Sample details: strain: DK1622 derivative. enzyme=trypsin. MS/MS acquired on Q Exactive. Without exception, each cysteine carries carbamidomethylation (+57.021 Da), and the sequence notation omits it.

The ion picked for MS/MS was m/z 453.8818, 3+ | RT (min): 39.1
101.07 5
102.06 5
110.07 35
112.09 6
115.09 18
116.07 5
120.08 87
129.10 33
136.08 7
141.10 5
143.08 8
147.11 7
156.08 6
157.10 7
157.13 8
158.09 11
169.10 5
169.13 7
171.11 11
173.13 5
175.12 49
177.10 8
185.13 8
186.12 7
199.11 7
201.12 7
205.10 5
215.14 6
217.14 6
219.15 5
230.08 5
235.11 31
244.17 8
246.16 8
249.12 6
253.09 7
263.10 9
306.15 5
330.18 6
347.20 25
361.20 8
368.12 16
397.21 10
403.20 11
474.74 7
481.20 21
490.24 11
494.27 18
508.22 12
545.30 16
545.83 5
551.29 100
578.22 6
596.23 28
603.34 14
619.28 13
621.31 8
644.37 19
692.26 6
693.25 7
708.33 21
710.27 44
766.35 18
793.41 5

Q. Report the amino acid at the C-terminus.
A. Arginine, written R.

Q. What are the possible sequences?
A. HN[Deamidated]DLDNVGFTAR, probability 98%

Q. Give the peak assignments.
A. 110.07 is imm(H), 112.09 is imm(R-NH3), 120.08 is imm(F), 129.10 is internal VG-CO, 157.10 is internal VG, 158.09 is y1-NH3, 175.12 is y1, 177.10 is internal GF-CO, 205.10 is internal GF, 230.08 is internal DN, 246.16 is y2, 249.12 is internal FT, 253.09 is b2, 306.15 is internal GFT, 330.18 is y3-NH3, 347.20 is y3, 368.12 is b3, 481.20 is b4, 494.27 is y4, 551.29 is y5, 578.22 is b5-H2O, 596.23 is b5, 692.26 is b6-H2O, 693.25 is b6-NH3, 710.27 is b6

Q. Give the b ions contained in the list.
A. b2, b3, b4, b5 and b6.